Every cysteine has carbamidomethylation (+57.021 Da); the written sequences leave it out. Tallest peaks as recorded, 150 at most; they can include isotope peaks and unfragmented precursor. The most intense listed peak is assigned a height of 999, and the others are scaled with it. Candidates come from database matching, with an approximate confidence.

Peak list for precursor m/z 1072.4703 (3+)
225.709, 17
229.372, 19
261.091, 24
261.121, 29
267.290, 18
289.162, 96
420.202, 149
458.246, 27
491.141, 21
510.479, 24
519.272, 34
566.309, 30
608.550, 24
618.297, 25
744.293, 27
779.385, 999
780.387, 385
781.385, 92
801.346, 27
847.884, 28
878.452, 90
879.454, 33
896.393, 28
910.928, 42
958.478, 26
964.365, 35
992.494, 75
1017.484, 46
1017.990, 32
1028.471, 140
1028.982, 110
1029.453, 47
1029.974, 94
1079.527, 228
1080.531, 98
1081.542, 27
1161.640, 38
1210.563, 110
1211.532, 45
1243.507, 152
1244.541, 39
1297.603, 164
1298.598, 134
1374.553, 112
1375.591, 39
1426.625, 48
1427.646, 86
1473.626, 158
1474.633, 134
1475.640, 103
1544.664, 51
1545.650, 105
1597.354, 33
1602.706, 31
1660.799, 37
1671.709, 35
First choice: SQSLMCGHQDVMVAGGMESMSNVPYVMNR
Posterior probability: 0.99
Competing matches: none
Chemical formula: C130H211N39O44S6; Theoretical neutral mass: 3214.3796 Da; Error: +2.9 ppm; Cleavages seen: 15 of 28; Protein match: Acetyl-CoA acetyltransferase, mitochondrial (ACAT1, P24752); Position in protein: 137-165; Protein's organism: Homo sapiens; Measured neutral mass: 3214.389 Da; Order not shown by the fragments: S1-V11, G16-M17, P24-Y25, N28-R29
Fragment assignments: 289.16 = y2 | 420.20 = y3 | 519.27 = y4 | 779.39 = y6 | 878.45 = y7 | 992.49 = y8 | 1079.53 = y9 | 1210.56 = y10 | 1297.60 = y11 | 1426.63 = y12 | 1671.71 = y15 | 1243.51 = b11 | 1374.55 = b12 | 1473.63 = b13 | 1544.66 = b14 | 801.35 = b15++ | 261.09 = ME internal | 261.12 = PY internal | 780.39 = y6 isotope | 781.39 = y6 2nd isotope | 879.45 = y7 isotope | 1080.53 = y9 isotope | 1081.54 = y9 2nd isotope | 1298.60 = y11 isotope | 1474.63 = b13 isotope | 1475.64 = b13 2nd isotope

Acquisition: Taxonomy: Homo sapiens. Experimental condition: material: peripheral blood mononuclear cell nuclear extract; treatment: none (nuclear proteome); extract: nuclear extract, FASP digest; method: label-free, SAX fractionation; fraction: SAX pH 6. Fragmentation was done with HCD.